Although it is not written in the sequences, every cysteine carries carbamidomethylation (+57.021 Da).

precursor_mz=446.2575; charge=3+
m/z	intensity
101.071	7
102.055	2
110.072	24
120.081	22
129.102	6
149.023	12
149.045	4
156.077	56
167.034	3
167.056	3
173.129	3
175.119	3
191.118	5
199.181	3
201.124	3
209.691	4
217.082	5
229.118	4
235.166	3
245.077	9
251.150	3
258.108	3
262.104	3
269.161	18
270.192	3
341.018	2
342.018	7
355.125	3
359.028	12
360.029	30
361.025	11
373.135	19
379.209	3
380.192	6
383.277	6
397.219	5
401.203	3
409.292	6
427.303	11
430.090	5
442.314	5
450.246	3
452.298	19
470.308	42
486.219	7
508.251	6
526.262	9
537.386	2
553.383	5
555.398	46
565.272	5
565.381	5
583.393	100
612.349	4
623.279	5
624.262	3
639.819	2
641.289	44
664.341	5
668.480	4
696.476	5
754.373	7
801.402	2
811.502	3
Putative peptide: RILSLIDEQLH (0.65) or RILSLLDEQLH (0.35)
What each peak is for the first candidate: 101.071 imm(Q), 102.055 imm(E), 110.072 imm(H), 156.077 y1, 173.129 LS-CO internal, 201.124 LS internal, 217.082 DE-CO internal, 229.118 ID internal, 245.077 DE internal, 251.150 y2-H2O, 258.108 EQ internal, 269.161 y2, 270.192 b2, 355.125 DEQ-H2O internal, 373.135 DEQ internal, 379.209 y3-H2O, 380.192 y3-NH3, 383.277 b3, 397.219 y3, 442.314 a4, 452.298 b4-H2O, 470.308 b4, 486.219 IDEQ internal, 508.251 y4-H2O, 526.262 y4, 555.398 a5, 565.381 b5-H2O, 583.393 b5, 623.279 y5-H2O, 624.262 y5-NH3, 641.289 y5, 668.480 a6, 696.476 b6, 754.373 y6, 811.502 b7

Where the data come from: The sample is from Cupriavidus necator H16. Experimental condition: strain: H16 (DSM 428); genome: GCA_000009285.2; material: whole cells; setting: chemostat steady state; medium: minimal medium, ammonium limitation (fructose carbon source); dilution rate: 0.20 per hour. The peptides result from digestion with trypsin. Acquisition details: instrument Q Exactive HF, fragmentation HCD.